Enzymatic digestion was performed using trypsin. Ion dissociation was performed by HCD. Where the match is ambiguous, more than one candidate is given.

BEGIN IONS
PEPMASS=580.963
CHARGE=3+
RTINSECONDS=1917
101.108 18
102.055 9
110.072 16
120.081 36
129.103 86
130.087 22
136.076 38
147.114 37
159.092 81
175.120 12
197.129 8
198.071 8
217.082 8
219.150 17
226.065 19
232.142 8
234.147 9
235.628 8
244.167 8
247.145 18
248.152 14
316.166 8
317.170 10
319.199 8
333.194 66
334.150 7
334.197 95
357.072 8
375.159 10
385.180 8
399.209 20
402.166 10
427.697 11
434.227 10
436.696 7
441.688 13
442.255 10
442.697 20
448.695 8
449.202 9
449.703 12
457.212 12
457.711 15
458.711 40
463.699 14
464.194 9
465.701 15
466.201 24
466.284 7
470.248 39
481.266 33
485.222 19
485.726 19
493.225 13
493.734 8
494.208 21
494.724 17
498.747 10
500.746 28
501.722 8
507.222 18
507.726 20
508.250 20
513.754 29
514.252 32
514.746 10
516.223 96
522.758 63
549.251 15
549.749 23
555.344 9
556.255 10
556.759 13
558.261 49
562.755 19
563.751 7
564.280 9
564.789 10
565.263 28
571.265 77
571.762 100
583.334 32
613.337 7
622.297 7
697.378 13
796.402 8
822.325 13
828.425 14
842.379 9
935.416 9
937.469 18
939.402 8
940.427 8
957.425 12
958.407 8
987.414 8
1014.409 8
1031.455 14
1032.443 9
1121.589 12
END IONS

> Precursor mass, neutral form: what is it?
Evaluating 3 × (m/z − 1.00728) gives 1739.867 Da.

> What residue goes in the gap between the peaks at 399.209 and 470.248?
Gap 71.039: alanine (A), residue mass 71.037.

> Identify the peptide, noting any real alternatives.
{"RQNAINSENTFFATK": "99%"}

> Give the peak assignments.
{"immonium K": 101.108, "immonium E": 102.055, "immonium F": 120.081, "y1-H2O+": 129.103, "y1-NH3+": 130.087, "y1+": 147.114, "b4++": 235.628, "y3+": 319.199, "b3+": 399.209, "a4+": 442.255, "b4+": 470.248, "y9-H2O++": 513.754, "b9++": 514.252, "y9++": 522.758, "y10-NH3++": 571.265, "y10-NH3++ M+1": 571.762, "b5+": 583.334, "y5+": 613.337, "b6+": 697.378, "y7+": 828.425}

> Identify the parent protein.
Iron-sulfur cluster biogenesis chaperone, mitochondrial (SSQ1, Q05931), residues 94 to 108.

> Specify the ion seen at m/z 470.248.
m/z 470.248 corresponds to b4+, i.e. the first 4 residues (RQNA), charge 1+.